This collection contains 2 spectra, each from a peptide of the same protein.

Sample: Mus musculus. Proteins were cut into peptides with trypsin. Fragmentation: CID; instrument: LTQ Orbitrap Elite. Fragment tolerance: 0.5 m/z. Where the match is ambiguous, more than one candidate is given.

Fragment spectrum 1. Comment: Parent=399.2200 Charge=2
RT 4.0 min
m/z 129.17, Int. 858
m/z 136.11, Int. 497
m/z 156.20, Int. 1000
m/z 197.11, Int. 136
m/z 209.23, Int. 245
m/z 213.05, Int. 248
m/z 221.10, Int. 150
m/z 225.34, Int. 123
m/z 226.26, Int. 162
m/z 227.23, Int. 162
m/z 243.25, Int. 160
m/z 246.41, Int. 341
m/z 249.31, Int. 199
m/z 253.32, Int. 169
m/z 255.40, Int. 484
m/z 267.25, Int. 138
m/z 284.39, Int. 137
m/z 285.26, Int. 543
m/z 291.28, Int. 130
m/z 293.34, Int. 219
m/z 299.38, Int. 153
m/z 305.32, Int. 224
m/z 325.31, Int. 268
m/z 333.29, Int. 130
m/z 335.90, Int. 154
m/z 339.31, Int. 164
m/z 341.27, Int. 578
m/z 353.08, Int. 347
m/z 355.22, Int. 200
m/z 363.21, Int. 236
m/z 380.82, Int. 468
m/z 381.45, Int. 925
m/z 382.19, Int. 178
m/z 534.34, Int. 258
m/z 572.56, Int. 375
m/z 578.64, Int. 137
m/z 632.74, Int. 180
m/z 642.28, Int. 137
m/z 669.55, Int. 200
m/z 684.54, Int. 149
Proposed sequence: KPM(ox)VLGH 0.95
Fragment assignments: {"156.20": "y(1)", "209.23": "b(2)-NH3", "213.05": "y(2)", "226.26": "b(2)", "355.22": "b(3)-H2O", "572.56": "y(5)", "669.55": "y(6)"}

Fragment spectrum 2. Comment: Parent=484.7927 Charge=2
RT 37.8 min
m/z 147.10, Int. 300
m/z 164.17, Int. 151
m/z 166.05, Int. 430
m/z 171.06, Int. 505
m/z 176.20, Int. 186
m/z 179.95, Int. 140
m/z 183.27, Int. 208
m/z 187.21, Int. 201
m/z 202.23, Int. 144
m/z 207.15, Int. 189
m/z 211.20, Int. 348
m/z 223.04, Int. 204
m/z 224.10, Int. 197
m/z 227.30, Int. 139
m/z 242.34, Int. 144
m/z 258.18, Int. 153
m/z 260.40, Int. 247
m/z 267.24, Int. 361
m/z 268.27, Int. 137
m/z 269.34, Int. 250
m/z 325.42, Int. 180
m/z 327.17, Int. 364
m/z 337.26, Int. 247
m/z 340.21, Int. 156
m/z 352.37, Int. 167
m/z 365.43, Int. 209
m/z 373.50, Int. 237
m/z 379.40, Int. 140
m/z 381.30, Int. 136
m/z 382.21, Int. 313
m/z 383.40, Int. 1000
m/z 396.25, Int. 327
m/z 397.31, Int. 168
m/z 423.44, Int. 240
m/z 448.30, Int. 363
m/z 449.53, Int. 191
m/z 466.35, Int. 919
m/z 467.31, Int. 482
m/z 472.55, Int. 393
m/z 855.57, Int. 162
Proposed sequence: LGPNDVLLK 0.99
Fragment assignments: {"147.10": "y(1)", "171.06": "b(2)", "242.34": "y(2)-H2O", "260.40": "y(2)", "373.50": "y(3)", "382.21": "b(4)", "472.55": "y(4)", "855.57": "y(8)"}

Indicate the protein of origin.
Sorbitol dehydrogenase (Sord, Q64442).

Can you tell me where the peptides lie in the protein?
LGPNDVLLK (30-38), KPMVLGH (64-70).

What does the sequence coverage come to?
Covered residues: 16/357 (4%).